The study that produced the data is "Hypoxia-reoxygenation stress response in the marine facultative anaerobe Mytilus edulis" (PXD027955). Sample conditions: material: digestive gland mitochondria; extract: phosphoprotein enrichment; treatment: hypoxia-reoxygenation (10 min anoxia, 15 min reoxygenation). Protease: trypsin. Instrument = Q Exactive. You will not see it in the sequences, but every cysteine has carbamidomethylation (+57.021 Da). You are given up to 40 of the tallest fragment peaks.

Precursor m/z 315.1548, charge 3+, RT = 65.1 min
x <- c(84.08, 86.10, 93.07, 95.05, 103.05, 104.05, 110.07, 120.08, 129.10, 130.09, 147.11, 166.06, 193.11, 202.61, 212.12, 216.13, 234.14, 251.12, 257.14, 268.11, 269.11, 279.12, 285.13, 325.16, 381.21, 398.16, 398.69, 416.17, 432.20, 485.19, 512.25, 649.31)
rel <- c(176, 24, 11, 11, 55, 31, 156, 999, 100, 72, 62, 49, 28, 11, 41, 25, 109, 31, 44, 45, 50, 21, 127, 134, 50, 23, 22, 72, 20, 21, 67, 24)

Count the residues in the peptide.
Length: 7 residues.

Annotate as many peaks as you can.
147.11 (y1 +K), 234.14 (y2 +S), 381.21 (y3 +F), 512.25 (y4 +M), 649.31 (y5 +H), 325.16 (y5++), 398.69 (y6++ +F), 432.20 (b3 +FFH), 129.10 (y1-H2O), 130.09 (y1-NH3), 216.13 (y2-H2O), 257.14 (int FH-CO), 269.11 (int HM), 285.13 (int FH), 416.17 (int FHM), 84.08 (K-NH3 immonium), 104.05 (M immonium), 110.07 (H immonium), 120.08 (F immonium)

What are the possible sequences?
FFHMFSK (confidence 99%)